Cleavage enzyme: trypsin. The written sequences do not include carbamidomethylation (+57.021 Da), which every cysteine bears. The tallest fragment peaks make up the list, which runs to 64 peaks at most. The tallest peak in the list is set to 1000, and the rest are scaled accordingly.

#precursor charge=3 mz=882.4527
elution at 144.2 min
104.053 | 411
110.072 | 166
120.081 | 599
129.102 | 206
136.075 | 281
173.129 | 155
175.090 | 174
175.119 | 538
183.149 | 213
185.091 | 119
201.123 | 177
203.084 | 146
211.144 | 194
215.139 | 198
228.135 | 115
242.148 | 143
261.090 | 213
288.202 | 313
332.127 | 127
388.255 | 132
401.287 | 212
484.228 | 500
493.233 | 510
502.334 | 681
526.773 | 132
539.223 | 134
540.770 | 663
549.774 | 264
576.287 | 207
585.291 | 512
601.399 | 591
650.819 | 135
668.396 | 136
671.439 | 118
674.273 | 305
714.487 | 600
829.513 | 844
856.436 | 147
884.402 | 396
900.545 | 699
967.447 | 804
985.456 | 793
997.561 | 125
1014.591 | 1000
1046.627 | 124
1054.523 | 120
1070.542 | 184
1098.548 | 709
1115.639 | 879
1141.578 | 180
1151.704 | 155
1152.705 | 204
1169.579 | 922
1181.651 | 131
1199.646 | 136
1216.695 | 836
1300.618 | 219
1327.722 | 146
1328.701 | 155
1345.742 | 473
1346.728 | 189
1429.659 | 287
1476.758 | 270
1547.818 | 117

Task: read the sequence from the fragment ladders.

For precursor m/z 882.4527 and charge 3+: neutral mass 2644.336 Da.

y series, read from the C-terminus, starting from water plus a proton (19.018):
y1 175.119: +156.101 = R
y2 288.202: +113.083 = L/I
y3 401.287: +113.085 = L/I
y4 502.334: +101.047 = T
y5 601.399: +99.065 = V
y6 714.487: +113.088 = L/I
y7 829.513: +115.026 = D
y8 900.545: +71.032 = A
y9 1014.591: +114.046 = N
y10 1115.639: +101.048 = T
y11 1216.695: +101.056 = T
y12 1345.742: +129.047 = E
y14 1547.818: +202.076 = a gap (could be A + M, or D + S, or T + T, in either order)
Step from the final y ion to the whole peptide (MH+): 1097.53 = a gap (residues unknown)

Reading from the N-terminal end, the b series starts at a proton (1.007):
b? 674.273: +673.266 = a gap (residues unknown)
b? 884.402: +210.129 = a gap (could be L/I + P, in either order)
b? 985.456: +101.054 = T
b? 1098.548: +113.092 = L/I
b? 1169.579: +71.031 = A
b? 1300.618: +131.039 = M
b? 1429.659: +129.041 = E

Together the steps give [673.266 Da][210.129 Da]TLAMETTNADLVTLLR, with each open stretch written as its mass. Any L could be I.

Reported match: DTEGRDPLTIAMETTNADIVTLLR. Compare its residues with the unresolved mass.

- DTEGRD: calculated 673.267, observed 673.266
- PL: calculated 210.137, observed 210.129
Peptide mass: 2644.338 Da (calculated).

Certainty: confident
Marked peaks: y1 at 175.119 | y2 at 288.202 | y3 at 401.287 | y4 at 502.334 | y5 at 601.399 | y6 at 714.487 | y7 at 829.513 | y8 at 900.545 | y9 at 1014.591 | y10 at 1115.639 | y11 at 1216.695 | y12 at 1345.742 | y13 at 1476.758 | y14 at 1547.818 | b6 at 674.273 | b8 at 884.402 | b9 at 985.456 | b9(2+) at 493.233 | b10 at 1098.548 | b10(2+) at 549.774 | b11 at 1169.579 | b11(2+) at 585.291 | b12 at 1300.618 | b12(2+) at 650.819 | b13 at 1429.659 | y9-17 at 997.561 | y12-18 at 1327.722 | y12-17 at 1328.701 | b9-18 at 967.447 | b9-18(2+) at 484.228 | b10-18(2+) at 540.770 | b11-18(2+) at 576.287 | a10 at 1070.542 | a11 at 1141.578 | internal-VT-28 at 173.129 | internal-AM-28 at 175.090 | internal-PL-28 at 183.149 | internal-VT at 201.123 | internal-AM at 203.084 | internal-PL at 211.144 | internal-LT at 215.139 | internal-ME at 261.090 | internal-AME at 332.127 | imm M at 104.053